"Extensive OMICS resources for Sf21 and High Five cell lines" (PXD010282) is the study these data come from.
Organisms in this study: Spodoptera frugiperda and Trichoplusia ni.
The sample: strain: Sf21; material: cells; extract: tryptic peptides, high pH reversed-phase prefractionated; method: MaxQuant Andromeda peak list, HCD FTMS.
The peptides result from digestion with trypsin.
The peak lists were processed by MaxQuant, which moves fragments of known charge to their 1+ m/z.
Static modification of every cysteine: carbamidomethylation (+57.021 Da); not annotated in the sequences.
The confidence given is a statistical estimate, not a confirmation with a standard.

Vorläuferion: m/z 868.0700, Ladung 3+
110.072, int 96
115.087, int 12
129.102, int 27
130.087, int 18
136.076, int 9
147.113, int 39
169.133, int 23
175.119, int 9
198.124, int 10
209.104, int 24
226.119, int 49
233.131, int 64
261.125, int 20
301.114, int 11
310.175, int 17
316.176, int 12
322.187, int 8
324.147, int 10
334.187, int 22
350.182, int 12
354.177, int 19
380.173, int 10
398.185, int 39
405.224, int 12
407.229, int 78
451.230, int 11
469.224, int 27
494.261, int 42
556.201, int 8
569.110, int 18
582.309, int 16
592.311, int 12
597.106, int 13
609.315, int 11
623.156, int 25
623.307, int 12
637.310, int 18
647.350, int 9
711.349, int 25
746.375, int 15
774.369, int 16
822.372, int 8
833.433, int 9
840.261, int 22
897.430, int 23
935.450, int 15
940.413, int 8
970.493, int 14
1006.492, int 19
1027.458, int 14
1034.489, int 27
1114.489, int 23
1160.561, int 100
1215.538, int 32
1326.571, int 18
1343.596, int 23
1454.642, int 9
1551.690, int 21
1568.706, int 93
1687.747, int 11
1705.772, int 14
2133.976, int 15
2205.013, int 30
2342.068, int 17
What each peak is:
y1+ +K: 147.113
y2+ +Y: 310.175
y3+ +P: 407.229
y4+ +S: 494.261
y5+ +E: 623.307
y9+: 1027.458
y10+ +S: 1114.489
y11+ +T: 1215.538
y12+ +Q: 1343.596
y14+ +PQ: 1568.706
y15+ +H: 1705.772
y18+ +IEW: 2133.976
y19+ +A: 2205.013
y20+ +H: 2342.068
b2+ +M(+15.99)I: 261.125
b3+ +H: 398.185
b4+ +A: 469.224
b5+ +I: 582.309
b6+ +E: 711.349
b7+ +W: 897.430
b8+ +H: 1034.489
y1-H2O+: 129.102
y1-NH3+: 130.087
y12-NH3+: 1326.571
y14-NH3+: 1551.690
y15-H2O+: 1687.747
b3-CH4SO+: 334.187
b3-H2O+: 380.173
b4-CH4SO+: 405.224
b6-CH4SO+: 647.350
b7-CH4SO+: 833.433
b8-CH4SO+: 970.493
a2+: 233.131
a8+: 1006.492
int PQ-CO: 198.124
int HA: 209.104
int PQ: 226.119
int IHA: 322.187
int WH: 324.147
int PQQ: 354.177
int HAIE: 451.230
imm(H): 110.072
imm(Y): 136.076
Potential peptides:
#1 M(+15.99)IHAIEWHPQQTSSSTEESPYK	firm
Modified residues: oxidation on M1 | Molecular formula: C113H168N30O39S | Monoisotopic mass: 2601.1806 Da | Precursor error: +2.9 ppm | Backbone bonds with an ion: 16 of 21 | Precursor neutral mass: 2601.188 Da | Order taken from the database: M1-I2, P9-Q10, S14-E17